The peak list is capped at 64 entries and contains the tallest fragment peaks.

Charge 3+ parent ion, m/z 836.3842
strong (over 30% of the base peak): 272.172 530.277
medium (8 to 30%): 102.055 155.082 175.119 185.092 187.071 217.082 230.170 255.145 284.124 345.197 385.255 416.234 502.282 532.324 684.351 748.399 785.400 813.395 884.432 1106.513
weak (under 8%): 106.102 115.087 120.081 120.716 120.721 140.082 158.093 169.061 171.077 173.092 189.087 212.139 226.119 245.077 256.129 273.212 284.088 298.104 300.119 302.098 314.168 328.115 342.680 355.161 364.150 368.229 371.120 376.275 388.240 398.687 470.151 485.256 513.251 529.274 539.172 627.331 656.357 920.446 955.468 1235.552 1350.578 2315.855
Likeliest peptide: (tmt)-DANPGEAATTDEGEGDSEFLPR, probability 0.99
Chemical formula: C101[13C]4H160N27[15N]O43
Theoretical neutral mass: 2506.1299 Da
Share of listed intensity explained: 85%
Bond coverage: 17 of 21
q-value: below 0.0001
Source protein: Zinc-finger protein at 72D, isoform B (Zn72D, Q86BI3)
Location: 667-688
Organism: Drosophila melanogaster
Residues whose order the peaks leave open: G13-E14, G15-D16, S17-E18
Assigned peaks: immonium E at 102.055 | immonium F at 120.081 | int(PG) at 155.082 | y1-NH3 at 158.093 | int(GE-H2O) at 169.061 | int(AT) at 173.092 | y1 at 175.119 | int(GE) at 187.071 | int(TD-CO) at 189.087 | int(TD) at 217.082 | tag ion at 230.170 | int(DE) at 245.077 | y2-NH3 at 255.145 | y2 at 272.172 | int(DEG-H2O) at 284.088 | int(PGE) at 284.124 | int(DEG) at 302.098 | b1 at 345.197 | int(PGEA) at 355.161 | int(SEF) at 364.150 | y3-NH3 at 368.229 | y3 at 385.255 | a2 at 388.240 | b2 at 416.234 | a3 at 502.282 | b3-NH3 at 513.251 | b3 at 530.277 | y4 at 532.324 | b4 at 627.331 | a5 at 656.357 | b5 at 684.351 | y6 at 748.399 | a6 at 785.400 | b6 at 813.395 | b7 at 884.432 | y8 at 920.446 | b8 at 955.468 | y10 at 1106.513 | y11 at 1235.552 | y12 at 1350.578

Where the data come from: Organism(s): Drosophila melanogaster. EdU pulse (about 10 min) or thymidine chase (30 min), formaldehyde fixation, click biotinylation, streptavidin capture; trypsin digestion, TMT10plex labelling, MudPIT LC-MS/MS on Exploris 480 (embryos) or Q Exactive HF (S2 cells), Proteome Discoverer search results. Sample conditions: material: whole embryos; time: 3-5 h after egg laying (post-MZT); extract: iPOND streptavidin pull-down of EdU-labelled nascent chromatin; multiplexed conditions: EdU pulse and thymidine chase replicates. The proteins underwent trypsin digestion. Peptide fragmentation: HCD.